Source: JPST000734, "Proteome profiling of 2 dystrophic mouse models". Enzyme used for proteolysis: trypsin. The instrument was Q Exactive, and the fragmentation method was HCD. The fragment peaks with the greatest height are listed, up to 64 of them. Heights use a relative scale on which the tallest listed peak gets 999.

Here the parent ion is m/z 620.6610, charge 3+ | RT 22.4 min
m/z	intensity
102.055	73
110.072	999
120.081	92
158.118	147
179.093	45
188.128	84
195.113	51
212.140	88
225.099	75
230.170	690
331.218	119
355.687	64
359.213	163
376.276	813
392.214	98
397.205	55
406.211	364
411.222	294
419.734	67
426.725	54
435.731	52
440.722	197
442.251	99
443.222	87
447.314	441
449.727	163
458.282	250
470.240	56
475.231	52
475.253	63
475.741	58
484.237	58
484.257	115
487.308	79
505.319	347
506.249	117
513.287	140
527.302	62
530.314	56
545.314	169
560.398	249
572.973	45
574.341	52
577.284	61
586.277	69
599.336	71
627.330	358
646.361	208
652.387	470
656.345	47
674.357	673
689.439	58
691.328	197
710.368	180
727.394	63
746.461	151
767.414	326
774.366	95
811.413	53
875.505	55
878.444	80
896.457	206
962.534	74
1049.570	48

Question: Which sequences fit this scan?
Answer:
  [+229.1629]-K[+100.0160]SEHSSEGELAK[+229.1629] [0.90]

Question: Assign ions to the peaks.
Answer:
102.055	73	immonium E
110.072	999	immonium H
120.081	92	unknown
158.118	147	unknown
179.093	45	unknown
188.128	84	unknown
195.113	51	unknown
212.140	88	unknown
225.099	75	int(HS)
230.170	690	cleaved tag
331.218	119	unknown
355.687	64	unknown
359.213	163	unknown
376.276	813	y1
392.214	98	unknown
397.205	55	b4-H2O^2+
406.211	364	b4^2+
411.222	294	unknown
419.734	67	unknown
426.725	54	unknown
435.731	52	unknown
440.722	197	b5-H2O^2+
442.251	99	unknown
443.222	87	unknown
447.314	441	y2
449.727	163	b5^2+
458.282	250	b1
470.240	56	unknown
475.231	52	unknown
475.253	63	unknown
475.741	58	unknown
484.237	58	b6-H2O^2+
484.257	115	unknown
487.308	79	unknown
505.319	347	unknown
506.249	117	unknown
513.287	140	unknown
527.302	62	b2-H2O
530.314	56	unknown
545.314	169	b2
560.398	249	y3
572.973	45	unknown
574.341	52	unknown
577.284	61	unknown
586.277	69	b8^2+
599.336	71	unknown
627.330	358	unknown
646.361	208	a3
652.387	470	unknown
656.345	47	b3-H2O
674.357	673	b3
689.439	58	y4
691.328	197	unknown
710.368	180	unknown
727.394	63	unknown
746.461	151	y5
767.414	326	unknown
774.366	95	unknown
811.413	53	b4
875.505	55	y6
878.444	80	unknown
896.457	206	unknown
962.534	74	y7
1049.570	48	y8

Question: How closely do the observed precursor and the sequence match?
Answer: Theoretical m/z 620.6632; mass error -3.6 ppm.

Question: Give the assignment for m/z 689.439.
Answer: m/z 689.439 is identified as y4, representing the last 4 residues (ELAK), charge 1+.

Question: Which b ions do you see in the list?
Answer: b1, b2, b3, b4, b5 and b8.